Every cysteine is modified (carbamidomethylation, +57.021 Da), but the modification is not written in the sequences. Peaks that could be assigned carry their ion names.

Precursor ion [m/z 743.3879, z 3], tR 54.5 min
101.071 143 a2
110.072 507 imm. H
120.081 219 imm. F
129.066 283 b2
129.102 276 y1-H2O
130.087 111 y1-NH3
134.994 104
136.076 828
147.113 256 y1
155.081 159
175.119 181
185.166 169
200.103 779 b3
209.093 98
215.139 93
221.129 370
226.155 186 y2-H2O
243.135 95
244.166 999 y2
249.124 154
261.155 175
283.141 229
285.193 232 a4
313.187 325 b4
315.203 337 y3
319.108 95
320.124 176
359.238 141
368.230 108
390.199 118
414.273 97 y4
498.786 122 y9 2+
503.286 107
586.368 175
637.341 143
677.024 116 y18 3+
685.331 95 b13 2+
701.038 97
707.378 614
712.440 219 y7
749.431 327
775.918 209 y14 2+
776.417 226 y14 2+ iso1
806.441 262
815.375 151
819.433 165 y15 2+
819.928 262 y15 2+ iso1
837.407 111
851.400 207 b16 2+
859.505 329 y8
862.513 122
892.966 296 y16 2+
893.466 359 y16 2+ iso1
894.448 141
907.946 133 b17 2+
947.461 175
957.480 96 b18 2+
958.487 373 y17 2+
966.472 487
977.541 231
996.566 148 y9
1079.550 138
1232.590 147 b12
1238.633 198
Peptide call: GAALMFSHGFNVHFGQIVAPK, high
Chemical formula: C104H154N28O25S
Explained intensity: 55%
Protein match: Ketol-acid reductoisomerase (NADP(+)) (ilvC, A0ABT6TK08)
Order not shown by the fragments: G1-A2, H8-V12, G15-Q16
Probable second peptide in the scan: SSYPGQITGNM[+15.9949]ICVGFLEGGK/3 at m/z 744.35, with y3 261.155, y4 390.199, y5 503.286, y7 707.378, y8 806.441, y9 966.472, y10 1079.550

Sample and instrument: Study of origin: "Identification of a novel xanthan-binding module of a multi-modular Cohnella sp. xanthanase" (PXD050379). Organism(s): Cohnella sp. Recorded for this sample: strain: 56 VKM B-36720; genome: JAZDQE000000000; material: culture supernatant (secretome); extract: in-gel tryptic digest. Proteins were cut into peptides with trypsin. MS/MS on Q Exactive HF, fragmentation by HCD.